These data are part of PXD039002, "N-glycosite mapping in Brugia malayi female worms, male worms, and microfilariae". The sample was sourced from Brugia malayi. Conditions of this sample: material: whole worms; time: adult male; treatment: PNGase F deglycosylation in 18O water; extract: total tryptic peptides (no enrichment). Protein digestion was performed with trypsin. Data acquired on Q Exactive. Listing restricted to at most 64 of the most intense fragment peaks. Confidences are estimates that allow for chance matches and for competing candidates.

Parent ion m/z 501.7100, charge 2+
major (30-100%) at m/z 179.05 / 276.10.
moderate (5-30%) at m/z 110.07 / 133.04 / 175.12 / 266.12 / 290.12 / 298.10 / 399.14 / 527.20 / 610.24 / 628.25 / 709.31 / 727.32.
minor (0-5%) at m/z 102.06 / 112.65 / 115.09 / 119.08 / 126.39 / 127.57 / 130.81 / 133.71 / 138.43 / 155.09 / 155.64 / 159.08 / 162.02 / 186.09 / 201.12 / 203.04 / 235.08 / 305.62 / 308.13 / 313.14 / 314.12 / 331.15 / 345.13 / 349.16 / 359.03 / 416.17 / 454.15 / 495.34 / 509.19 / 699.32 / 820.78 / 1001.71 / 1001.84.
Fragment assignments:
179.05 y(1)
276.10 y(2)
399.14 b(3)
527.20 b(4)
628.25 b(5)
727.32 b(6)
509.19 b(4)-H2O
610.24 b(5)-H2O
305.62 b(5)-H2O++
709.31 b(6)-H2O
699.32 a(6)
201.12 internal TV
266.12 internal HQ
298.10 internal C(+57.02)H
110.07 imm(H)
133.04 imm(C(cam))
Peptide call: TC(+57.02)HQTVPC(+57.02)
Posterior probability: 0.99
Formula: C39H63N13O14S2 | Theoretical neutral mass: 1001.4059 Da | Error: -0.4 ppm | Backbone bonds with an ion: 5 of 7 | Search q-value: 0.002 | From protein: Bm5878 (Bm5878, A0A0H5S4B8) | Species: Brugia malayi | Measured neutral mass: 1001.405 Da